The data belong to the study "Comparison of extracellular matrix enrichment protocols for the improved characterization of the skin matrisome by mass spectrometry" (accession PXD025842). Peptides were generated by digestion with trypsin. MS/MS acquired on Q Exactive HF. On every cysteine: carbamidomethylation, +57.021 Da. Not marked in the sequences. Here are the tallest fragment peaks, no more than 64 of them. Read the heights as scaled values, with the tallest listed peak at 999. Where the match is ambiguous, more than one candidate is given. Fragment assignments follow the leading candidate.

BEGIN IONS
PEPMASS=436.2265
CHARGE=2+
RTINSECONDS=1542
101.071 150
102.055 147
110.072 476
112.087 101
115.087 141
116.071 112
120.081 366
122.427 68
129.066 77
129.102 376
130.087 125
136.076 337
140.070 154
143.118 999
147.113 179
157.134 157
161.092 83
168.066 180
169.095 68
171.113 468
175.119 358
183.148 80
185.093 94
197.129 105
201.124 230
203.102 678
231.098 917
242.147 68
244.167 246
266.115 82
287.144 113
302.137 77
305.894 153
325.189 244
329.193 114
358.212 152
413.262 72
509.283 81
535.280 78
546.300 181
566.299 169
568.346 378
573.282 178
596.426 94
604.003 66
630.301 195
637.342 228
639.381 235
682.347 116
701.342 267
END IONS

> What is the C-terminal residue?
R = arginine.

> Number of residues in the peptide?
It contains 9 residues.

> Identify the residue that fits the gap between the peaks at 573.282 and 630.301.
The spacing comes out at 57.019. That corresponds to glycine (G), residue mass 57.021.

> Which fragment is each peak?
Imm-R-NH3 at 112.087, a2 at 143.118, b2 at 171.113, y1 at 175.119, b3 at 242.147, y5(2+) at 287.144, y3 at 329.193, y5-CH4SO at 509.283, y5 at 573.282, y6 at 630.301, y7-CH4SO at 637.342, y7 at 701.342

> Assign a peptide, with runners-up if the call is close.
GLAGPM(ox)GPR
Conf.: secure, 99%

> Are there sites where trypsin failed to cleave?
No site was missed.